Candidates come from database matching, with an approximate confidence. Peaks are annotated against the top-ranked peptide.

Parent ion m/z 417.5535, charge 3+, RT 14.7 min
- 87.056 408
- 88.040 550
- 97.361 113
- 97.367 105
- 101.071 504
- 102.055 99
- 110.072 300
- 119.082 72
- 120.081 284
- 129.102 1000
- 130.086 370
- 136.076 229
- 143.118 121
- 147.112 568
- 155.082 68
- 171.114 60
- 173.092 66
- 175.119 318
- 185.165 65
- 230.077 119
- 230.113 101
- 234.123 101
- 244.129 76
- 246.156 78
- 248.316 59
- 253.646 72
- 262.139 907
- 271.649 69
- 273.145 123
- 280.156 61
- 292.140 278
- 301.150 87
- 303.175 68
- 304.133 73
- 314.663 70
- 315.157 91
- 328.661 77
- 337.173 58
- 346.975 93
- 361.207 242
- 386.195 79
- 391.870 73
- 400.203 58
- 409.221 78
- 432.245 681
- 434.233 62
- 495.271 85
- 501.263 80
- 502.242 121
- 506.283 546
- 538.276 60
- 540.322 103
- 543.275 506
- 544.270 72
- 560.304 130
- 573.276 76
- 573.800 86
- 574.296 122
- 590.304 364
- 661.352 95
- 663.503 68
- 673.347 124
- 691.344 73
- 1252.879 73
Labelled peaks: 87.06 is a1; 88.04 is immonium D; 101.07 is immonium Q; 120.08 is immonium F; 129.10 is y1-H2O; 130.09 is y1-NH3; 143.12 is AV-CO internal; 147.11 is y1; 155.08 is TA-H2O internal; 171.11 is AV internal; 173.09 is TA internal; 230.11 is TQ internal; 234.12 is a2; 244.13 is y2-H2O; 262.14 is y2; 271.65 is y5-H2O 2+; 301.15 is ATQ internal; 337.17 is b6-H2O 2+; 361.21 is y3; 400.20 is b3-H2O; 432.25 is y4; 501.26 is b4-H2O; 502.24 is b4-NH3; 543.28 is y5-NH3; 560.30 is y5; 573.28 is b5-NH3; 590.30 is b5; 661.35 is y6; 673.35 is b6-H2O; 691.34 is b6
Proposed peptide: NFRTATQAVDK (secure, 99%)
Mods: none | Error: -2.3 ppm | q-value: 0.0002 | Protein match: Large ribosomal subunit protein bL20 (rplT, A1B4C1) | Position in protein: 31-41 | Measured neutral mass: 1249.639 Da | Order not shown by the fragments: N1-A5

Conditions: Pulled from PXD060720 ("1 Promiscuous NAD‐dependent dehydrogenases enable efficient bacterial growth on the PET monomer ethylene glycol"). The sample was obtained from Paracoccus denitrificans SD1. Sample details: material: cells. Proteolysis was carried out with trypsin. The instrument in this experiment was Orbitrap Exploris 480; ions were fragmented by HCD.